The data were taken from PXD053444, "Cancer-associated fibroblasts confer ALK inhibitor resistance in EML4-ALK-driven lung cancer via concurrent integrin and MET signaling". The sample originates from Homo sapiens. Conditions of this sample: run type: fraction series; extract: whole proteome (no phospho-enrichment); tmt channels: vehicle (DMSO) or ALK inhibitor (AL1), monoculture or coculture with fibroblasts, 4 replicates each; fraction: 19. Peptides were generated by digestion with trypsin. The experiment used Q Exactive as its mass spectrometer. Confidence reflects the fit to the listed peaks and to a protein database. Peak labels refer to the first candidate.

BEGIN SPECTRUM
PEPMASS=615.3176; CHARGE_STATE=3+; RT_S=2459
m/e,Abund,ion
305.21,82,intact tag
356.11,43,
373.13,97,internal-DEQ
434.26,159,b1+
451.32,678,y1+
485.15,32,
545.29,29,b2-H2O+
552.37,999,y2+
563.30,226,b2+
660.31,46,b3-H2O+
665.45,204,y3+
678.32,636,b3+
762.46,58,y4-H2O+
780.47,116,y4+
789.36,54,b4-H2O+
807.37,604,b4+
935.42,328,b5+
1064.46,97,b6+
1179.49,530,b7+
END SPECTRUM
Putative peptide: [+304.2071]-EEDEQEDLTK[+304.2071]
Est. probability: 99%
Lower-ranked matches: none close
Mods: a TMTpro tag on the N-terminus and a TMTpro tag on K10
Chemical formula: C65[13C]14H128N14[15N]4O31
Theoretical neutral mass: 1842.9344 Da
Mass error: -1.9 ppm
Share of listed intensity explained: 98%
Backbone bonds with an ion: 9 of 9
From protein: SWI/SNF complex subunit SMARCC1 (SMARCC1, Q92922)
Organism: Homo sapiens
Residues whose order the peaks leave open: none